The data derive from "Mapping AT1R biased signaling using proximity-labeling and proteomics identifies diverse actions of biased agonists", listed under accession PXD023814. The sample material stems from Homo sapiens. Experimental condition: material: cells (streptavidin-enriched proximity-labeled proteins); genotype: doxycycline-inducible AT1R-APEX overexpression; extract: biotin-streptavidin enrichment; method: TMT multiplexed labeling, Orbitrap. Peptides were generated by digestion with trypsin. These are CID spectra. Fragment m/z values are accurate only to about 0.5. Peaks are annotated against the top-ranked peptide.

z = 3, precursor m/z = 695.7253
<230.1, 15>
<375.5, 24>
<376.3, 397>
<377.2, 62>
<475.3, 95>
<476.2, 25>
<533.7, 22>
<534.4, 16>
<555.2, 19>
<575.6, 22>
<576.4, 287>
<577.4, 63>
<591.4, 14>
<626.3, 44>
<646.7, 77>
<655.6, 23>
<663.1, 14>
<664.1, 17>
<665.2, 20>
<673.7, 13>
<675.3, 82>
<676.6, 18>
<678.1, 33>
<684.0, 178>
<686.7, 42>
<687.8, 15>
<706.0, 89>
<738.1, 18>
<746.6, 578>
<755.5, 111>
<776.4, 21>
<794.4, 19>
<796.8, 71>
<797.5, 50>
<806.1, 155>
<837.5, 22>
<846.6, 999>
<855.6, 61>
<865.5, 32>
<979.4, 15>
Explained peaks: 376.3 = y1, 475.3 = y2, 576.4 = y3, 675.3 = y4, 626.3 = b4, 794.4 = b6, 865.5 = b7, 533.7 = b9(2+), 655.6 = b11(2+), 706.0 = b12(2+), 755.5 = b13(2+), 806.1 = b14(2+), 855.6 = b15(2+), 746.6 = b13-H2O(2+), 796.8 = b14-H2O(2+), 846.6 = b15-H2O(2+), 837.5 = a7, 377.2 = y1 iso1, 476.2 = y2 iso1, 577.4 = y3 iso1
Peptide: [TMT6plex]-PVEAPAANSDQTVTVK[TMT6plex]
Assignment confidence: secure, 99%
Molecular formula: C85[13C]8H155N21[15N]2O30 | Monoisotopic mass: 2084.1519 Da | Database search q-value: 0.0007 | Protein match: Brain acid soluble protein 1 (BASP1, P80723) | Residues: 211-226 | Neutral mass: 2084.154 Da